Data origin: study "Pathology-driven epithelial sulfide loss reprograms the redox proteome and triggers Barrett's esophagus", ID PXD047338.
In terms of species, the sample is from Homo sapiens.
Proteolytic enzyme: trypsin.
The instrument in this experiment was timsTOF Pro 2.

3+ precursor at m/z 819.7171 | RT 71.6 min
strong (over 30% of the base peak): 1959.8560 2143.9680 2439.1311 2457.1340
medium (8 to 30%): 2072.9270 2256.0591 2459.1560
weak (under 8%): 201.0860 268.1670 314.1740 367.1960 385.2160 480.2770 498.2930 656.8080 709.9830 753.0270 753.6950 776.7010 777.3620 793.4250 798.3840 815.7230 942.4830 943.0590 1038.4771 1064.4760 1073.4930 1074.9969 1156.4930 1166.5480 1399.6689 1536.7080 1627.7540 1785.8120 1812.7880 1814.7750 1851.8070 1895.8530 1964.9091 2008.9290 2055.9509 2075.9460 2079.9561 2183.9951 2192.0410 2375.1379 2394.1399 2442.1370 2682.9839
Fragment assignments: b2 (201.0860), b3 (314.1740), b4-H2O (367.1960), b5-H2O (480.2770), b5 (498.2930), y10++ (656.8080), y18+++ (753.0270), y19+++ (776.7010), precursor-CH4SO+++ (798.3840), y11 (1399.6689), y12 (1536.7080), y14 (1812.7880), y15-CH4SO (1895.8530), y15 (1959.8560), y16-CH4SO (2008.9290), y16-NH3 (2055.9509), y16 (2072.9270), y17 (2143.9680), precursor (2457.1340)
First choice: EAIAIFM(ox)EHSFKDENQEFQK (90%)
Modifications: oxidation on M7
Theoretical neutral mass: 2456.1318 Da
Error: -1.0 ppm
Explained intensity: 62%
Backbone bonds with an ion: 9 of 19
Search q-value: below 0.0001
Order not fixed by the main ion series: M7-E8, F11-K20